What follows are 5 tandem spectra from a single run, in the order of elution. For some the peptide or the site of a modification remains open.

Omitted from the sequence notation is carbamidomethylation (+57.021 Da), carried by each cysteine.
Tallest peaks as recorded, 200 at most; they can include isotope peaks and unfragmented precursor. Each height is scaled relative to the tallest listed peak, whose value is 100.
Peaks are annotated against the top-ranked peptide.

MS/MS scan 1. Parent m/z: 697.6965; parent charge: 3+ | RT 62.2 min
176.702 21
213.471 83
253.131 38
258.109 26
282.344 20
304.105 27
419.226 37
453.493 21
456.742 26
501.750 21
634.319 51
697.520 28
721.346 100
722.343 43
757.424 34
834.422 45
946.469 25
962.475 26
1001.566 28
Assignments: 419.23: y4; 634.32: y6; 721.35: y7; 834.42: y8; 962.48: y9; 757.42: b6; 456.74: b8-NH3++; 258.11: internal-EQ
Leading candidate: KMDVLK[Acetyl]ATAEQISSQTGNK
Conf.: very likely
Competing matches: nothing close

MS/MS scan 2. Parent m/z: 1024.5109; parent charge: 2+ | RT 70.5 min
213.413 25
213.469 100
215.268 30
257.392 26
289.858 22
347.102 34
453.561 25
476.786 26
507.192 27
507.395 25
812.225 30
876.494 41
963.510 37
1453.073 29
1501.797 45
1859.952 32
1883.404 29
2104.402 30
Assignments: 876.49: y7; 963.51: y8; 1501.80: y13; 347.10: b3
Leading candidate: GCEVTPDVNISGQK[Acetyl]FNIK
Conf.: toss-up
Competing matches: GCEVTPDVNISGQKFNIK[Acetyl] [long shot]

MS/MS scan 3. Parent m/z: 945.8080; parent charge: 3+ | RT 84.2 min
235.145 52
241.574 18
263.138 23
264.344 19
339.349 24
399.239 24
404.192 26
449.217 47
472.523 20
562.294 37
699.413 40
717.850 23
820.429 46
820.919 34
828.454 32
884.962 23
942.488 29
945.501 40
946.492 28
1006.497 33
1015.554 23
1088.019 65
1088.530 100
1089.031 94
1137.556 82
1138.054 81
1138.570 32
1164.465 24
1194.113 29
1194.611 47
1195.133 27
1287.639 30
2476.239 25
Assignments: 699.41: y6; 828.45: y7; 820.43: y13++; 1006.50: y16++; 1088.02: y17++; 1137.56: y18++; 1194.11: y19++; 263.14: b2; 449.22: b3; 562.29: b4; 235.15: a2; 399.24: internal-VWL; 1088.53: y17++ 13C; 1089.03: y17++ 13C2; 1138.05: y18++ 13C; 1194.61: y19++ 13C
Leading candidate: YVWLVYEQDRPLK[Acetyl]CDEPILSNR
Conf.: very likely
Competing matches: nothing close

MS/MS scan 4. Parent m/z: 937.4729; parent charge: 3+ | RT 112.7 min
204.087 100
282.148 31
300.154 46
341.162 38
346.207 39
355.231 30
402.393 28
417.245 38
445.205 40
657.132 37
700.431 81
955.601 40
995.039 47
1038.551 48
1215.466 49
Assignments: 346.21: y3; 417.25: y4; 700.43: y7; 955.60: y10; 300.15: b2; 1215.47: b9; 282.15: b2-H2O; 445.21: b3-H2O; 355.23: internal-AVAL
Leading candidate: [Acetyl]-EKYCTFNDDIQGTAAVALAGLLAAQK
Conf.: toss-up
Competing matches: EK[Acetyl]YCTFNDDIQGTAAVALAGLLAAQK [long shot]

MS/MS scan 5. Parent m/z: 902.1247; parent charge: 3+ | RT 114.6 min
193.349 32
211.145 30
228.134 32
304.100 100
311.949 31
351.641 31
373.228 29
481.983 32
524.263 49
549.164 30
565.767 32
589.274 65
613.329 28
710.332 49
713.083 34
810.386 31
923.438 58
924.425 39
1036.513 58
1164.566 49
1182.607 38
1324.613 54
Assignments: 524.26: y4; 710.33: y6; 923.44: y8; 1036.51: y9; 1164.57: y11; 1324.61: y12; 228.13: b2; 1182.61: b11
Leading candidate: VQAEKPDIMLGVVCGALNVADAMFR
Conf.: very likely
Competing matches: nothing close

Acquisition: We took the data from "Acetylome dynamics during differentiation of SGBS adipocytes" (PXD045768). The sample was taken from Homo sapiens. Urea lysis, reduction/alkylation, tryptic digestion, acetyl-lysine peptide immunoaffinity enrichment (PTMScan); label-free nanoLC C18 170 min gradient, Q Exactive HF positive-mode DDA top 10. Sample conditions: strain: SGBS; material: differentiating adipocytes (cells); treatment: adipogenic differentiation; extract: acetyl-lysine immunoaffinity enriched peptides. Protein digestion was performed with trypsin. Tandem mass spectra were obtained on Q Exactive HF.